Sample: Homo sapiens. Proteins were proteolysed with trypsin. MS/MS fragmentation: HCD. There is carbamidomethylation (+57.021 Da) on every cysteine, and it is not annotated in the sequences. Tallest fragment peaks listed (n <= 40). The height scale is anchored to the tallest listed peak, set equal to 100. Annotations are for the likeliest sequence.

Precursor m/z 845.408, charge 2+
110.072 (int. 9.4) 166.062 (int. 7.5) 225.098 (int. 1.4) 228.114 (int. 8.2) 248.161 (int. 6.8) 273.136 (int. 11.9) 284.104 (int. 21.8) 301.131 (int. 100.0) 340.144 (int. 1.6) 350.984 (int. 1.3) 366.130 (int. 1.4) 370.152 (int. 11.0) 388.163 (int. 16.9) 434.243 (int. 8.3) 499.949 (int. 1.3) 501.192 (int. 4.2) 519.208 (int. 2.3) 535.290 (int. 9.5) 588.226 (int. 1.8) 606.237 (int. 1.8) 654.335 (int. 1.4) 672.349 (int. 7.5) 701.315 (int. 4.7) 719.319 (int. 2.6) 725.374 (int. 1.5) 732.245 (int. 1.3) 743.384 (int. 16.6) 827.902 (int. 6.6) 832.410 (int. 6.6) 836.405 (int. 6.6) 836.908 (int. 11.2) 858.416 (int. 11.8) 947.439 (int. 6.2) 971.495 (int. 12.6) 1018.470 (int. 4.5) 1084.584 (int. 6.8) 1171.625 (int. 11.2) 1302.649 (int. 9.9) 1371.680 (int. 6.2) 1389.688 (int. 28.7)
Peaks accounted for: 248.161: y2 +TK; 434.243: y3 +W; 535.290: y4 +T; 672.349: y5 +H; 743.384: y6 +A; 858.416: y7 +D; 971.495: y8 +L; 1084.584: y9 +L; 1171.625: y10 +S; 1302.649: y11 +M; 1389.688: y12 +S; 301.131: b2 +YH; 388.163: b3 +S; 519.208: b4 +M; 606.237: b5 +S; 719.319: b6 +L; 832.410: b7 +L; 947.439: b8 +D; 1018.470: b9 +A; 654.335: y5-18; 725.374: y6-18; 1371.680: y12-18; 370.152: b3-18; 501.192: b4-18; 588.226: b5-18; 701.315: b6-18; 273.136: a2; 836.405: p-18^2+; 836.908: p-17^2+; 225.098: internal HS; 110.072: immonium H
Putative peptide: YHSMSLLDAHTWTK (confidence 99%)
Bond coverage: 11 of 13 | Source protein: Dual specificity protein phosphatase 21 (DUSP21, Q9H596) | Position in protein: 124-137 | Taxon: Homo sapiens | Observed mass: 1688.801 Da | Order not fixed by the main ion series: Y1-H2, T13-K14